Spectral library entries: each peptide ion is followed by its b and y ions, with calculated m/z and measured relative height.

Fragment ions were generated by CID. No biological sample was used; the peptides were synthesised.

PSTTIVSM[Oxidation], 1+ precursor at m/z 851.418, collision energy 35
BEGIN PEAKS
[253.085, 4] [y2]
[286.140, 4] [b3]
[352.154, 7] [y3]
[387.187, 13] [b4]
[465.238, 9] [y4]
[500.271, 60] [b5]
[566.285, 6] [y5]
[599.340, 100] [b6]
[667.333, 7] [y6]
[686.372, 64] [b7]
[754.365, 1] [y7]
END PEAKS

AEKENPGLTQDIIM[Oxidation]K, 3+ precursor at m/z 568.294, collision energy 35
BEGIN PEAKS
[201.087, 9] [b2]
[260.662, 2] [y4++]
[286.637, 3] [b5++]
[294.148, 31] [y2]
[318.175, 3] [y5++]
[329.182, 3] [b3]
[335.164, 3] [b6++]
[363.674, 31] [b7++]
[382.205, 17] [y6++]
[407.232, 45] [y3]
[420.217, 69] [b8++]
[432.728, 74] [y7++]
[458.225, 10] [b4]
[470.740, 90] [b9++]
[489.270, 22] [y8++]
[517.781, 12] [y9++]
[520.316, 31] [y4]
[534.770, 64] [b10++]
[572.267, 9] [b5]
[592.283, 31] [b11++]
[623.329, 12] [y11++]
[635.343, 100] [y5]
[648.825, 64] [b12++]
[669.320, 12] [b6]
[687.850, 10] [y12++]
[705.367, 59] [b13++]
[726.342, 41] [b7]
[751.898, 57] [y13++]
[763.402, 71] [y6]
[778.885, 95] [b14++]
[816.419, 2] [y14++]
[839.426, 43] [b8]
[864.450, 71] [y7]
[940.473, 9] [b9]
[977.534, 14] [y8]
[1034.555, 3] [y9]
END PEAKS

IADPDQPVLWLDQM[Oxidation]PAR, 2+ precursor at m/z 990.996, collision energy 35
BEGIN PEAKS
[343.209, 10] [y3]
[490.244, 6] [y4]
[512.235, 4] [b5]
[618.303, 16] [y5]
[622.826, 4] [y10++]
[640.294, 33] [b6]
[671.353, 2] [y11++]
[733.330, 31] [y6]
[735.382, 7] [y12++]
[737.346, 3] [b7]
[836.415, 23] [b8]
[841.422, 100] [y14++]
[846.414, 50] [y7]
[898.935, 34] [y15++]
[934.454, 4] [y16++]
[949.499, 33] [b9]
[1032.493, 62] [y8]
[1135.578, 23] [b10]
[1145.577, 36] [y9]
[1244.646, 5] [y10]
[1248.662, 14] [b11]
[1341.698, 81] [y11]
[1363.689, 9] [b12]
[1469.757, 8] [y12]
[1491.748, 4] [b13]
[1584.784, 1] [y13]
[1638.783, 8] [b14]
[1681.837, 1] [y14]
[1806.873, 2] [b16]
END PEAKS

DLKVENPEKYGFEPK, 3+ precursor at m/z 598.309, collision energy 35
BEGIN PEAKS
[228.644, 6] [b4++]
[229.118, 6] [b2]
[244.166, 42] [y2]
[357.213, 19] [b3]
[370.684, 6] [y6++]
[373.208, 11] [y3]
[434.732, 3] [y7++]
[456.282, 22] [b4]
[463.235, 11] [b8++]
[499.253, 6] [y8++]
[520.277, 17] [y4]
[527.282, 36] [b9++]
[547.779, 17] [y9++]
[577.298, 100] [y5]
[585.324, 94] [b5]
[604.801, 19] [y10++]
[608.814, 6] [b10++]
[637.325, 8] [b11++]
[699.367, 6] [b6]
[710.859, 8] [b12++]
[718.856, 33] [y12++]
[740.361, 86] [y6]
[775.380, 47] [b13++]
[782.904, 75] [y13++]
[796.420, 14] [b7]
[823.907, 11] [b14++]
[839.446, 11] [y14++]
[868.456, 3] [y7]
END PEAKS

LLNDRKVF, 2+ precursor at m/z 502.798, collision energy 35
BEGIN PEAKS
[166.086, 3] [y1]
[227.175, 12] [b2]
[265.155, 5] [y2]
[341.218, 2] [b3]
[370.724, 4] [b6++]
[389.714, 20] [y6++]
[393.250, 1] [y3]
[420.259, 100] [b7++]
[446.256, 35] [y7++]
[456.245, 11] [b4]
[549.351, 15] [y4]
[612.346, 2] [b5]
[664.378, 4] [y5]
[740.441, 17] [b6]
[778.421, 29] [y6]
[839.510, 4] [b7]
[891.505, 1] [y7]
END PEAKS

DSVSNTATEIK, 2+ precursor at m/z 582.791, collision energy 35
BEGIN PEAKS
[203.066, 3] [b2]
[260.197, 9] [y2]
[302.135, 9] [b3]
[389.239, 16] [y3]
[432.227, 3] [y8++]
[481.761, 35] [y9++]
[490.287, 26] [y4]
[503.210, 12] [b5]
[525.277, 100] [y10++]
[561.324, 29] [y5]
[604.257, 9] [b6]
[662.372, 19] [y6]
[675.294, 6] [b7]
[776.342, 31] [b8]
[863.447, 85] [y8]
[905.385, 7] [b9]
[962.515, 13] [y9]
[1018.469, 19] [b10]
END PEAKS

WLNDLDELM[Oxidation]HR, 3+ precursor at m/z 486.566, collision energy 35
BEGIN PEAKS
[286.652, 2] [y4++]
[300.171, 8] [b2]
[312.178, 1] [y2]
[351.174, 9] [y5++]
[408.687, 8] [y6++]
[459.213, 12] [y3]
[465.229, 27] [y7++]
[522.743, 14] [y8++]
[529.241, 1] [b4]
[572.297, 2] [y4]
[579.764, 100] [y9++]
[636.306, 40] [y10++]
[642.325, 1] [b5]
END PEAKS